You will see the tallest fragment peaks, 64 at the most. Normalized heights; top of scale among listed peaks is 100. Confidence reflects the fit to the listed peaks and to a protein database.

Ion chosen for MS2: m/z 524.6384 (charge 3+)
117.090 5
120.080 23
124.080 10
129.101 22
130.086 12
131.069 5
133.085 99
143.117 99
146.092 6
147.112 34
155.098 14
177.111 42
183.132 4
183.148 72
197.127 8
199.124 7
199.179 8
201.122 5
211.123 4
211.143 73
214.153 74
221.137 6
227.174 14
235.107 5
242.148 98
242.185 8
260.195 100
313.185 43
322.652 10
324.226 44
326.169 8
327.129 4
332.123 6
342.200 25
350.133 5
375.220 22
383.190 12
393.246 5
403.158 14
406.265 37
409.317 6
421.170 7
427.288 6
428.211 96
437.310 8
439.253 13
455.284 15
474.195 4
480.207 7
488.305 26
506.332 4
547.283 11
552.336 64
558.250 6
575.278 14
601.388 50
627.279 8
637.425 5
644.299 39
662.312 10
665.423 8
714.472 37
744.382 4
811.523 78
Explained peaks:
Imm-F: 120.080
y1-H2O: 129.101
y1-NH3: 130.086
a1: 143.117
y1: 147.112
internal PL-CO: 183.148
internal VP: 197.127
internal LI-CO: 199.179
internal PL: 211.143
a2: 214.153
internal LI: 227.174
internal FS: 235.107
b2: 242.148
y2-H2O: 242.185
y2: 260.195
b3: 313.185
internal PLI: 324.226
internal DFS-H2O: 332.123
internal IID: 342.200
internal DFS: 350.133
y3: 375.220
y7²⁺: 406.265
internal ADFS: 421.170
b4: 428.211
internal PLII: 437.310
internal LIID: 455.284
y4: 488.305
a5: 547.283
internal PLIID: 552.336
b5: 575.278
y5: 601.388
b6-H2O: 644.299
b6: 662.312
internal PLIIDI: 665.423
y6: 714.472
y7: 811.523
Interpretation: [+57.0215]-LAADFSVPLIIDIK - 0.75 / another sequence or form - 0.25
Precursor neutral mass: 1570.893 Da

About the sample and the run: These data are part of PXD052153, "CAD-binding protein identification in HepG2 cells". The sample comes from Homo sapiens. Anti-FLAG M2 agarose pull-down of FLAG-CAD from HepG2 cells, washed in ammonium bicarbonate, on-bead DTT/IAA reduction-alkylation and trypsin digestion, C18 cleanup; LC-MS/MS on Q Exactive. The sample: strain: HepG2; material: cell lysate; genotype: stable expression of FLAG-tagged CAD; treatment: pull-down with bait FLAG-CAD; extract: anti-FLAG M2 affinity purification, on-bead tryptic digest. Proteolysis was carried out with trypsin. Instrument: Q Exactive, HCD.